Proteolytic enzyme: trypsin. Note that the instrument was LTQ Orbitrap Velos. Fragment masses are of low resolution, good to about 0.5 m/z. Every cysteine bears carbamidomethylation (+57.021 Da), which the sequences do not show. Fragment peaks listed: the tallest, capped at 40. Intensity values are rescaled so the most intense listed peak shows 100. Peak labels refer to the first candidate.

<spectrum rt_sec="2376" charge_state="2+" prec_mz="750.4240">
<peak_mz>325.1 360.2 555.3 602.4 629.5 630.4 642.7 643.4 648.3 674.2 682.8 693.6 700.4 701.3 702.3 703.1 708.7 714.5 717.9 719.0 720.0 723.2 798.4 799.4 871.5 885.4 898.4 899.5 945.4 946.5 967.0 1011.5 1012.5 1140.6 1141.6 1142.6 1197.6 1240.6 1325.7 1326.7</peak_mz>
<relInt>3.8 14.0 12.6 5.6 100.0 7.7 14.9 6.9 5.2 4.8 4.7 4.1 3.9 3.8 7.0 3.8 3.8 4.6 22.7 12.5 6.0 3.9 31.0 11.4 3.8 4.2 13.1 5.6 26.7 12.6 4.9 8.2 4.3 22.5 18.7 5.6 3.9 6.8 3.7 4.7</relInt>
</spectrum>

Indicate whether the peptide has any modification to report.
No, there is none to report.

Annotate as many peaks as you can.
360.2 y3
602.4 y5
798.4 y7
945.4 y8
629.5 y11++
555.3 b5
702.3 b6
799.4 b7
898.4 b8
1011.5 b9
1140.6 b10
1197.6 b11
1325.7 b12
1240.6 y11-NH3
325.1 b3-NH3
703.1 b6 isotope
899.5 b8 isotope
946.5 y8 isotope
1012.5 b9 isotope
1141.6 b10 isotope

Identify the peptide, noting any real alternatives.
IEVGRFPVLEGQR
Certainty: confident

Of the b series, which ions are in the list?
b5, b6, b7, b8, b9, b10, b11 and b12.

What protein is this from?
Sulfhydryl oxidase 1 (QSOX1, O00391), residues 314 to 326.

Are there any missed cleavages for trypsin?
The enzyme failed to cut after R5, giving a count of 1.

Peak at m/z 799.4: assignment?
You are looking at b7 at m/z 799.4, which corresponds to the first 7 residues (IEVGRFP), charge 1+.